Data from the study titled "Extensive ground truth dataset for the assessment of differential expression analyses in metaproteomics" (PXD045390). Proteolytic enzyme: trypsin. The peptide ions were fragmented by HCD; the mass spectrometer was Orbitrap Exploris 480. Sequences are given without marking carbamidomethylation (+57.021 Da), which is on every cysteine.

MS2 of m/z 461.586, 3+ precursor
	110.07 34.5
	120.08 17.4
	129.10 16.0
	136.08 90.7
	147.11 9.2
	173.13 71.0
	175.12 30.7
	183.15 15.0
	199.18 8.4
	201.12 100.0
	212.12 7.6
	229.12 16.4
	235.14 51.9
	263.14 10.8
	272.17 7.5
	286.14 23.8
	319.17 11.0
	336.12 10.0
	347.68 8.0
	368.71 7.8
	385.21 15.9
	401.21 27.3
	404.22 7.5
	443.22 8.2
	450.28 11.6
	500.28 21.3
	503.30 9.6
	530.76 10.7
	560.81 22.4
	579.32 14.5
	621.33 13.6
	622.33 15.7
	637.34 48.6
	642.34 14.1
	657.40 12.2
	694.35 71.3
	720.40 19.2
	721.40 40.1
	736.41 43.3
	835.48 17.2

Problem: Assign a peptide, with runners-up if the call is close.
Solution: VYDGLVVHVPER
Certainty: confident

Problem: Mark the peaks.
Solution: 110.07: H immonium, 136.08: Y immonium, 175.12: y1, 235.14: a2, 263.14: b2, 286.14: int. DGL, 319.17: y5++, 336.12: int. YDG, 368.71: y6++, 385.21: int. DGLV, 401.21: y3, 500.28: y4, 503.30: y9++, 560.81: y10++, 637.34: y5, 642.34: y11++, 736.41: y6, 835.48: y7

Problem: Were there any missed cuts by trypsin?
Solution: Zero.

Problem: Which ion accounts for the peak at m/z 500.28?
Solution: The peak at m/z 500.28 comes from y4, that is, the last 4 residues (VPER), charge 1+.

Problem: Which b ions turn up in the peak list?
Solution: b2.